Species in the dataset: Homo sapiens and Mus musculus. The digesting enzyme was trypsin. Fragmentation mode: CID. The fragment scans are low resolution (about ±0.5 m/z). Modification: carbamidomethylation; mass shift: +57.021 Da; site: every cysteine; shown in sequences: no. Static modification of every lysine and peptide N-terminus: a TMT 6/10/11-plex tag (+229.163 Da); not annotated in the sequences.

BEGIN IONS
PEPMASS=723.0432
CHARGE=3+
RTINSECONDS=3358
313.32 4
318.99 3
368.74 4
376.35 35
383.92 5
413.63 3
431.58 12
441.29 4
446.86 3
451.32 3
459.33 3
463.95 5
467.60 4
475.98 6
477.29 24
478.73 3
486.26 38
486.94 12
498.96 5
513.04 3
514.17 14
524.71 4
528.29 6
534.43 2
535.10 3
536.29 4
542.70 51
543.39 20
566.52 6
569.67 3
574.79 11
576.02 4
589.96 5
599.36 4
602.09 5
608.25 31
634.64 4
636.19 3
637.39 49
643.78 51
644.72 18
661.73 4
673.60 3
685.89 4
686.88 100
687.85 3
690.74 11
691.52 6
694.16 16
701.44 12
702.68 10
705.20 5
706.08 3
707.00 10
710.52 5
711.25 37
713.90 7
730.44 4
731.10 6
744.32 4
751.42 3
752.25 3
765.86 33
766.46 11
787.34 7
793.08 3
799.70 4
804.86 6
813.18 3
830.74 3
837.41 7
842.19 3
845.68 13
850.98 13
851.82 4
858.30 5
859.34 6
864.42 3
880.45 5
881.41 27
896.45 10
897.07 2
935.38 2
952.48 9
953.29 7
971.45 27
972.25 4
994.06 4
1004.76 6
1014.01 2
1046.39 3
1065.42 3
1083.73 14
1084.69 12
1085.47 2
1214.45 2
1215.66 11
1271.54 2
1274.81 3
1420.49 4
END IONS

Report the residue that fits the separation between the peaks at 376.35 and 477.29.
The match is threonine (T): gap 100.94, residue mass 101.05.

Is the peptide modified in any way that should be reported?
No modifications to list.

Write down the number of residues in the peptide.
Peptide length = 16 residues.

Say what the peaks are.
| m/z | ion |
|---|---|
| 376.35 | y1 |
| 459.33 | y2-H2O |
| 477.29 | y2 |
| 486.26 | b8^2+ or a3 |
| 514.17 | b3 |
| 542.70 | b9^2+ |
| 608.25 | b10^2+ |
| 637.39 | y3 |
| 643.78 | b11^2+ |
| 690.74 | y10^2+ |
| 701.44 | b12^2+ |
| 765.86 | b13^2+ |
| 766.46 | y4 |
| 787.34 | b6 |
| 845.68 | b14^2+ |
| 881.41 | y5 |
| 896.45 | b15^2+ |
| 952.48 | y6 |
| 953.29 | y6 M+1 |
| 971.45 | b8 |
| 1083.73 | y7 |
| 1215.66 | b10 |

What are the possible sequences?
- NAVSGEALLMADECTK (secure, 99%)

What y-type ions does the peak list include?
y1, y2, y3, y4, y5, y6, y7 and y10.